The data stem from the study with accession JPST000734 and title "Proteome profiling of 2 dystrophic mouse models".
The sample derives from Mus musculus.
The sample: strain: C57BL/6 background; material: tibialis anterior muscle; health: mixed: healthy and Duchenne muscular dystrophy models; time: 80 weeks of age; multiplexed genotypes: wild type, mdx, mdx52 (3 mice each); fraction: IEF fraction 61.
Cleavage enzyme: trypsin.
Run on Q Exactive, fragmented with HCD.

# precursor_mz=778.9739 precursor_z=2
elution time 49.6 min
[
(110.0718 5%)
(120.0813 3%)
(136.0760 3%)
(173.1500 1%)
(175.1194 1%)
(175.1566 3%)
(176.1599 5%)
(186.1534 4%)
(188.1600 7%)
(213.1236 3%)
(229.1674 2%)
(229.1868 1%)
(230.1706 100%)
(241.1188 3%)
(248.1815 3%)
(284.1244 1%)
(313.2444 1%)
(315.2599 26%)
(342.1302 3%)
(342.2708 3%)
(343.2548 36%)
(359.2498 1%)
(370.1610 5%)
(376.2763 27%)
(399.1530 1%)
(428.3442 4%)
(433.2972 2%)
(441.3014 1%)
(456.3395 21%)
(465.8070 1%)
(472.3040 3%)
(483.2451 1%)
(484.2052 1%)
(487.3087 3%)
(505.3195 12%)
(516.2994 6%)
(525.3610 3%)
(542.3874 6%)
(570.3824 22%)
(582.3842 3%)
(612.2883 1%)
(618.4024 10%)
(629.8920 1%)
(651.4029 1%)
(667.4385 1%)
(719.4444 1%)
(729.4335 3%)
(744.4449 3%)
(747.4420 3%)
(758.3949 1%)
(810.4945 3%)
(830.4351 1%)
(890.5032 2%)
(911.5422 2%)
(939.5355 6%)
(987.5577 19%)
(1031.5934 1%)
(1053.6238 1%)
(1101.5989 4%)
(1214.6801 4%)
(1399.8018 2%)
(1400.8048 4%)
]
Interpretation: [TMT6plex]-ILNPE[Methyl]EIEK[TMT6plex] (confidence 90%)
Elemental formula: C65[13C]8H123N13[15N]2O21; Calculated monoisotopic mass: 1555.9227 Da; Mass error: +6.8 ppm; Intensity explained: 80%; From protein: Proteasome subunit alpha type-7 (Psma7, Q9Z2U0); Location: 219-227; Measured neutral mass: 1555.933 Da
Matched peaks: 230.17 cleaved tag, 343.25 b1, 376.28 y1, 315.26 a1, 570.38 b3, 456.34 b2, 987.56 y6, 505.32 y2, 618.40 y3, 542.39 a3, 939.54 b6, 370.16 internal PE[Methyl]E, 1101.60 y7, 428.34 a2, 1214.68 y8, 241.12 internal PE[Methyl], 747.44 y4, 213.12 internal PE[Methyl]-CO, 810.49 b5, 729.43 y4-H2O, 487.31 y2-H2O, 890.50 y5, 911.54 a6, 667.44 b4, 359.25 y1-NH3, 612.29 internal PE[Methyl]EIE, 484.21 internal NPE[Methyl]E, 483.25 internal PE[Methyl]EI